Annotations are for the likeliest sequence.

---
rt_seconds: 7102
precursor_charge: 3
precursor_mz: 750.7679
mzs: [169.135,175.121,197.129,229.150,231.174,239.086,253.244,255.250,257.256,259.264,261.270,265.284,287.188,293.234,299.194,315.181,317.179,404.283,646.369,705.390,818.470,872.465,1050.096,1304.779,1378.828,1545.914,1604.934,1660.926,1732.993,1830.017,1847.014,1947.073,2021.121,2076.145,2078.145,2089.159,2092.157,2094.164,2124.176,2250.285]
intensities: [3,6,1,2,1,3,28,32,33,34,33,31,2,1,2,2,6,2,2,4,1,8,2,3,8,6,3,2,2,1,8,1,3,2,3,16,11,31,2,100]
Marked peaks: 175.121 y1, 404.283 b1, 646.369 y5, 705.390 b3, 818.470 b4, 872.465 y7, 1304.779 y8, 1378.828 b6, 1545.914 y10, 1604.934 b8, 1660.926 y11, 1732.993 b9, 1830.017 b10, 1847.014 y12, 2076.145 b12, 2250.285 precursor
Proposed sequence: (+304.21)-VWDLQK(+304.21)PEQPVFR
ID confidence: high, 90%
Molecular formula: C93[13C]14H166N22[15N]4O26 | Error: +0.0 ppm | Bonds covered: 10 of 12 | Precursor neutral mass: 2249.282 Da | Order taken from the database: P7-E8, V11-F12

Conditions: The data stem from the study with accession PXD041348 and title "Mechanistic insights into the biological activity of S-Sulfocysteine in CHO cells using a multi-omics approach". The sample was obtained from Cricetulus griseus. The sample: run type: fraction series; strain: CHO-K1 GS; material: cells; extract: tryptic peptides, high pH reversed-phase fraction; fraction: fraction 4. Peptides were generated by digestion with trypsin. The experiment used timsTOF Pro as its mass spectrometer.